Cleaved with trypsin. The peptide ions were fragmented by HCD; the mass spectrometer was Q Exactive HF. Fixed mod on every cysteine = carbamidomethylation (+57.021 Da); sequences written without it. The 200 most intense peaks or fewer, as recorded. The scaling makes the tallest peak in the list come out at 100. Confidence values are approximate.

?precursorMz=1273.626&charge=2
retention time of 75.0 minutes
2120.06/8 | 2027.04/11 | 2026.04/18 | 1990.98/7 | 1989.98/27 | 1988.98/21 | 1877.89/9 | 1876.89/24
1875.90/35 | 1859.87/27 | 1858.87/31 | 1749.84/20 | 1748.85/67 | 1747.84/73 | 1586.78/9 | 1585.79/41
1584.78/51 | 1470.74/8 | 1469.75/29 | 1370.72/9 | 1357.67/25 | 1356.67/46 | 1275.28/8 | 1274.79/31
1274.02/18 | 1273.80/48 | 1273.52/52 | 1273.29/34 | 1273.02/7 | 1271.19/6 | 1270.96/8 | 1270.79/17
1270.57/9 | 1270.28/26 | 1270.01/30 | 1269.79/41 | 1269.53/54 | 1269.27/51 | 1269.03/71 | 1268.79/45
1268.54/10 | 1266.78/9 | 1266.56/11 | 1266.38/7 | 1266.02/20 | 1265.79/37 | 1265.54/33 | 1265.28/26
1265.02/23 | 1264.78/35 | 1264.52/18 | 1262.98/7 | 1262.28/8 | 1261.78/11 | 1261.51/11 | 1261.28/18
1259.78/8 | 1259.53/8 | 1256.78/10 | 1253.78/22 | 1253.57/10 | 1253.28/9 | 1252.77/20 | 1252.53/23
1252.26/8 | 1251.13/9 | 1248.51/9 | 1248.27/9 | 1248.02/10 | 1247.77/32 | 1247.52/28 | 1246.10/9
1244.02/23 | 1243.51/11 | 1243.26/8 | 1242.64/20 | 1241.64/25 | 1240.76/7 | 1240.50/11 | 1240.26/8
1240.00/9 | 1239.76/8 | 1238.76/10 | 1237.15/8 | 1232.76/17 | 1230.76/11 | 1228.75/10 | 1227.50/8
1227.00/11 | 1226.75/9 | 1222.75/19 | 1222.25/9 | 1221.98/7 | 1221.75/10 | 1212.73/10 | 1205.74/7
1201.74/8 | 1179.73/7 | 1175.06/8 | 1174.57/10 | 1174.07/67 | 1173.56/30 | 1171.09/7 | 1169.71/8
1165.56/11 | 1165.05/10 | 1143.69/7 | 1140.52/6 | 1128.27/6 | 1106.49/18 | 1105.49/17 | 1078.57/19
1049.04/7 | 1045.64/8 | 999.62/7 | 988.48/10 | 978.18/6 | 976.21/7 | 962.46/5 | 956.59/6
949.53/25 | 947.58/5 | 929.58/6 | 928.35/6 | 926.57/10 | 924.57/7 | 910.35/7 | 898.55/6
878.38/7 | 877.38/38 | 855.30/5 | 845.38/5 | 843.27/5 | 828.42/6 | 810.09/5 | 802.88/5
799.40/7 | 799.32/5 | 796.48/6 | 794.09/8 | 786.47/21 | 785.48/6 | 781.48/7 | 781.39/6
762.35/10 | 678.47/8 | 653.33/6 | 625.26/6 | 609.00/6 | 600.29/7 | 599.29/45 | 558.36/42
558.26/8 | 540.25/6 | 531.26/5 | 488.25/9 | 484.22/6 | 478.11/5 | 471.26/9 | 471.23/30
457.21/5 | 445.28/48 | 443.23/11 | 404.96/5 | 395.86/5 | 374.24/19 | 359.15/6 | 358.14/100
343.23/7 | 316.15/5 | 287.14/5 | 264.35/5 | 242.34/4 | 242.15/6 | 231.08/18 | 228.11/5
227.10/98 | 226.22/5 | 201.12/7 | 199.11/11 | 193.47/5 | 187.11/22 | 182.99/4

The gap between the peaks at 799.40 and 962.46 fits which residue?
The gap is 163.06, which matches tyrosine (Y), residue mass 163.06.

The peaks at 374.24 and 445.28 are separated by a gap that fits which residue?
Here the gap is 71.04, a match for alanine (A) with its residue mass of 71.04.

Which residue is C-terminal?
Lysine, symbol K.

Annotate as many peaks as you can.
201.12	b(2)
358.14	internal PEM
359.15	internal PEM M+1
374.24	y(3)
445.28	y(4)
457.21	internal VPEM
471.23	internal PEML
540.25	b(5)-H2O
558.26	b(5)
558.36	y(5)
599.29	internal PEMLQ
600.29	internal PEMLQ M+1
653.33	b(6)-H2O
762.35	internal PEMLQY
781.39	b(7)-H2O
786.47	y(7)
799.40	b(7)
949.53	y(8)
962.46	b(8)
1078.57	y(9)
1165.05	y(19)-NH3²⁺
1165.56	y(19)-NH3²⁺ M+1
1173.56	y(19)²⁺
1174.07	y(19)²⁺ M+1
1174.57	y(19)²⁺ M+2
1175.06	y(19)²⁺ M+3
1241.64	y(10)
1242.64	y(10) M+1
1356.67	y(11)
1357.67	y(11) M+1
1469.75	y(12)
1470.74	y(12) M+1
1584.78	y(13)
1585.79	y(13) M+1
1586.78	y(13) M+2
1747.84	y(14)
1748.85	y(14) M+1
1749.84	y(14) M+2
1858.87	y(15)-NH3
1859.87	y(15)-NH3 M+1
1875.90	y(15)
1876.89	y(15) M+1
1877.89	y(15) M+2
1988.98	y(16)
1989.98	y(16) M+1
1990.98	y(16) M+2

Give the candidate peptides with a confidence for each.
TVPEMLQYDLDYEYEVIANLK
Confidence: 0.99

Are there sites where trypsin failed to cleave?
Zero.

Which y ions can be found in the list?
y3, y4, y5, y7, y8, y9, y10, y11, y12, y13, y14, y15, y16 and y19.